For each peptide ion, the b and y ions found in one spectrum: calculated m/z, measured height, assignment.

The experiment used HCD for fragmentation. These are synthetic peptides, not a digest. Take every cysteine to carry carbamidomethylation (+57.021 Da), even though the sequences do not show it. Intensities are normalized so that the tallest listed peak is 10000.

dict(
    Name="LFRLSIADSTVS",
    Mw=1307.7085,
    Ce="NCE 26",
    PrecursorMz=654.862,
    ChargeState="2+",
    mz_values=[106.050,205.118,261.160,306.166,393.198,401.253,417.261,458.766,502.282,552.806,602.340,617.377,730.461,801.498,916.525,1003.557,1104.605,1203.673],
    intensity_values=[540,7295,540,811,540,540,1081,7837,2433,3242,1081,1081,2703,2433,3242,2162,10000,540],
    ann=["y(1)","y(2)","b(2)","y(3)","y(4)","b(7)++","b(3)","b(8)++","b(9)++","b(10)++","b(11)++","b(5)","b(6)","b(7)","b(8)","b(9)","b(10)","b(11)"]
)

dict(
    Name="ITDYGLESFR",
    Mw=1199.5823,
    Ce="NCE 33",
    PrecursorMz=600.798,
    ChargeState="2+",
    mz_values=[175.119,215.139,322.187,330.166,409.219,436.219,538.262,550.251,651.346,708.367,871.431,986.458,1087.505],
    intensity_values=[1100,3501,500,2300,2200,300,2600,400,1801,8398,6602,10000,5698],
    ann=["y(1)","b(2)","y(2)","b(3)","y(3)","y(7)++","y(4)","b(5)","y(5)","y(6)","y(7)","y(8)","y(9)"]
)

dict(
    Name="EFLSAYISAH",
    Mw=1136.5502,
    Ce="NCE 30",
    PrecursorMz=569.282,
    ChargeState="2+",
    mz_values=[156.077,227.114,277.118,295.650,314.146,374.685,390.202,427.230,431.227,477.234,590.293,661.330,748.362,861.446],
    intensity_values=[3999,2100,6201,200,5400,200,600,3000,400,200,5000,4199,10000,3601],
    ann=["y(1)","y(2)","b(2)","y(5)++","y(3)","y(7)++","b(3)","y(4)","y(8)++","b(4)","y(5)","y(6)","y(7)","y(8)"]
)

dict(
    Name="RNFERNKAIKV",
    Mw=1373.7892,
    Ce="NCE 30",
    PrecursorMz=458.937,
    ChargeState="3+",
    mz_values=[118.086,246.181,352.185,409.207,414.774,418.220,473.254,508.773,547.262,565.315,609.851,629.362],
    intensity_values=[1979,2083,312,208,208,312,1146,5104,417,10000,104,6043],
    ann=["y(1)","y(2)","b(5)++","b(6)++","y(7)++","b(3)","b(7)++","b(8)++","b(4)","b(9)++","y(10)++","b(10)++"]
)

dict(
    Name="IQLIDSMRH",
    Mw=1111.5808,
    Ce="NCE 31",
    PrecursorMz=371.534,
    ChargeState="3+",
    mz_values=[156.077,242.150,265.629,312.178,323.142,355.234,379.684,436.226,443.218,530.250,645.277,758.361,871.445],
    intensity_values=[4399,2600,1000,700,1000,400,1000,400,1000,4399,10000,4099,400],
    ann=["y(1)","b(2)","y(4)++","y(2)","y(5)++","b(3)","y(6)++","y(7)++","y(3)","y(4)","y(5)","y(6)","y(7)"]
)

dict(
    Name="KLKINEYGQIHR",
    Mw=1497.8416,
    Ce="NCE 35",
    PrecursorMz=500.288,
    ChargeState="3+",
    mz_values=[156.593,175.119,213.135,242.186,305.675,312.178,363.729,370.281,387.206,425.262,445.261,451.728,473.771,483.365,508.749,553.320,565.291,597.408,610.342,629.339,685.881,726.451,773.405,889.514,902.448,946.536,1016.491,1074.594,1129.575],
    intensity_values=[700,5601,300,1700,800,3799,300,400,800,3401,200,100,300,200,400,2000,400,200,10000,1899,900,900,3201,100,900,400,1500,200,1000],
    ann=["y(2)++","y(1)","y(3)++","b(2)","y(5)++","y(2)","b(6)++","b(3)","y(6)++","y(3)","b(7)++","y(7)++","b(8)++","b(4)","y(8)++","y(4)","y(9)++","b(5)","y(5)","y(10)++","y(11)++","b(6)","y(6)","b(7)","y(7)","b(8)","y(8)","b(9)","y(9)"]
)

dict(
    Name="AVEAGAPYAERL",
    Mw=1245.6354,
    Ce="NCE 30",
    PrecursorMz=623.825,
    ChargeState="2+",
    mz_values=[171.113,288.203,300.155,371.193,374.703,417.246,428.214,488.283,499.251,651.346,748.399,819.436,876.457,947.495,1076.537],
    intensity_values=[3799,400,2400,400,2100,200,700,500,700,400,10000,1200,4600,3101,2500],
    ann=["b(2)","y(2)","b(3)","b(4)","y(6)++","y(3)","b(5)","y(4)","b(6)","y(5)","y(6)","y(7)","y(8)","y(9)","y(10)"]
)

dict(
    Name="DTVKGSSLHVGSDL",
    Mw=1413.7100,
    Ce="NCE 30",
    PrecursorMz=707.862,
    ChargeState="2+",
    mz_values=[132.102,217.082,247.129,316.150,391.182,444.245,463.241,490.251,512.775,541.285,550.291,584.801,599.825,627.310,642.315,650.349,788.415,827.426,925.474,971.479,1024.542,1099.574,1198.643],
    intensity_values=[1786,3572,1428,714,1071,714,10000,2856,2856,3215,5000,1786,1786,3215,8213,1428,2500,1071,3215,9287,1786,3572,1071],
    ann=["y(1)","b(2)","y(2)","b(3)","y(4)","b(4)","b(9)++","y(5)","b(10)++","b(11)++","y(11)++","b(12)++","y(12)++","y(6)","b(13)++","y(13)++","b(8)","y(8)","b(9)","y(10)","b(10)","y(11)","y(12)"]
)